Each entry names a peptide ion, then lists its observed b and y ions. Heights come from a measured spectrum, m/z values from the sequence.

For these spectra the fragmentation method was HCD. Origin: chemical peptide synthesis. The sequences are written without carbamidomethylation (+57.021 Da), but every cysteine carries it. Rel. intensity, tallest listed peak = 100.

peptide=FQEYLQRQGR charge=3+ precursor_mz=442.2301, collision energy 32
175.119 ... 7 <y1>
232.140 ... 3 <y2>
258.654 ... 2 <y4^2>
276.134 ... 8 <b2>
322.683 ... 5 <y5^2>
360.199 ... 6 <y3>
379.225 ... 9 <y6^2>
460.757 ... 36 <y7^2>
525.278 ... 100 <y8^2>
589.307 ... 56 <y9^2>

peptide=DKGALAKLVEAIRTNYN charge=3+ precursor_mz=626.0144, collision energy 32
133.061 ... 57 <y1>
244.129 ... 36 <b2>
296.124 ... 17 <y2>
301.151 ... 7 <b3>
342.706 ... 2 <b7^2>
372.188 ... 14 <b4>
399.248 ... 20 <b8^2>
448.782 ... 11 <b9^2>
485.272 ... 18 <b5>
511.215 ... 4 <y4>
513.303 ... 5 <b10^2>
548.822 ... 8 <b11^2>
556.309 ... 34 <b6>
660.867 ... 14 <y11^2>
667.316 ... 28 <y5>
683.414 ... 10 <b13^2>
684.404 ... 31 <b7>
696.386 ... 13 <y12^2>
733.938 ... 11 <b14^2>
752.928 ... 13 <y13^2>
780.400 ... 37 <y6>
788.446 ... 12 <y14^2>
790.960 ... 52 <b15^2>
797.488 ... 19 <b8>
816.957 ... 100 <y15^2>
851.437 ... 63 <y7>
872.491 ... 35 <b16^2>
896.556 ... 4 <b9>
980.480 ... 99 <y8>
1025.599 ... 4 <b10>
1079.548 ... 57 <y9>
1096.636 ... 4 <b11>
1192.632 ... 28 <y10>
1320.727 ... 6 <y11>

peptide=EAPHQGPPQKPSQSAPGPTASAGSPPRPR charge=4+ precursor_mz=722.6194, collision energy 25
606.647 ... 50 <y19^3>
674.360 ... 75 <y14^2>
756.733 ... 50 <y23^3>
770.879 ... 25 <b15^2>
775.740 ... 75 <y24^3>
818.426 ... 25 <y25^3>
909.466 ... 100 <y19^2>

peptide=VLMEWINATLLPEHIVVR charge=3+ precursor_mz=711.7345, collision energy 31
175.119 ... 6 <y1>
213.160 ... 46 <b2>
274.187 ... 2 <y2>
312.203 ... 3 <y5^2>
344.200 ... 5 <b3>
373.256 ... 5 <y3>
425.251 ... 17 <y7^2>
473.243 ... 4 <b4>
481.793 ... 6 <y8^2>
486.340 ... 4 <y4>
588.859 ... 5 <y10^2>
623.399 ... 7 <y5>
624.377 ... 5 <y11^2>
659.322 ... 4 <b5>
681.399 ... 14 <y12^2>
737.941 ... 9 <y13^2>
752.441 ... 3 <y6>
830.980 ... 7 <y14^2>
849.494 ... 100 <y7>
895.502 ... 5 <y15^2>
957.486 ... 1 <b8>
961.022 ... 5 <y16^2>
962.578 ... 30 <y8>
1017.564 ... 2 <y17^2>
1075.662 ... 14 <y9>
1176.710 ... 19 <y10>
1247.747 ... 9 <y11>
1361.790 ... 15 <y12>
1474.874 ... 2 <y13>

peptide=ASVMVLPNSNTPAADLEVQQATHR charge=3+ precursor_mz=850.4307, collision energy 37
159.076 ... 7 <b2>
175.119 ... 29 <y1>
258.145 ... 73 <b3>
312.178 ... 18 <y2>
389.185 ... 46 <b4>
413.226 ... 19 <y3>
420.228 ... 1 <y7^2>
484.263 ... 31 <y4>
488.254 ... 14 <b5>
541.291 ... 2 <y9^2>
601.338 ... 1 <b6>
612.321 ... 21 <y5>
634.323 ... 4 <y11^2>
718.368 ... 19 <y13^2>
740.380 ... 35 <y6>
768.892 ... 3 <y14^2>
839.448 ... 30 <y7>
869.429 ... 3 <y16^2>
926.451 ... 2 <y17^2>
968.491 ... 25 <y8>
974.977 ... 10 <y18^2>
1031.519 ... 3 <y19^2>
1081.575 ... 35 <y9>
1196.602 ... 29 <y10>
1267.639 ... 22 <y11>
1338.676 ... 13 <y12>
1435.729 ... 100 <y13>
1536.776 ... 9 <y14>
1650.819 ... 3 <y15>
1737.851 ... 4 <y16>
1851.894 ... 1 <y17>

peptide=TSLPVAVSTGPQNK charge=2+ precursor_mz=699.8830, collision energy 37
147.113 ... 5 <y1>
189.087 ... 23 <b2>
261.156 ... 20 <y2>
302.171 ... 3 <b3>
389.214 ... 2 <y3>
399.224 ... 3 <b4>
486.267 ... 42 <y4>
543.289 ... 53 <y5>
549.301 ... 11 <y11^2>
644.336 ... 38 <y6>
731.368 ... 90 <y7>
830.437 ... 45 <y8>
901.474 ... 100 <y9>
1000.542 ... 26 <y10>
1097.595 ... 58 <y11>
1210.679 ... 1 <y12>